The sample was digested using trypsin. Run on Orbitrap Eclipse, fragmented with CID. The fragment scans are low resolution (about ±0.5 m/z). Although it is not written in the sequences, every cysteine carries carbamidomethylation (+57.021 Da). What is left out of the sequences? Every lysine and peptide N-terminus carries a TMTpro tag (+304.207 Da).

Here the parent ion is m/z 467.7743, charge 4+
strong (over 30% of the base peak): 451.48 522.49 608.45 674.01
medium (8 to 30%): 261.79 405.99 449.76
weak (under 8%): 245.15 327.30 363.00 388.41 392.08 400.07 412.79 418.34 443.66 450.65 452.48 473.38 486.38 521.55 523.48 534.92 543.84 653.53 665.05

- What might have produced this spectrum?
  SKFDEMAK
Conf.: near certain, 98%

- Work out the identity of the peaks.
  - 261.79: y2++
- 327.30: y3++
- 412.79: b2++
- 451.48: y1
- 452.48: y1 M+1
- 486.38: b3++
- 522.49: y2
- 523.48: y2 M+1
- 543.84: b4++
- 608.45: b5++
- 665.05: b6-H2O++
- 674.01: b6++

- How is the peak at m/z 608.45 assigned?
  The peak at m/z 608.45 is the ion b5++, which here means the first 5 residues (SKFDE), charge 2+.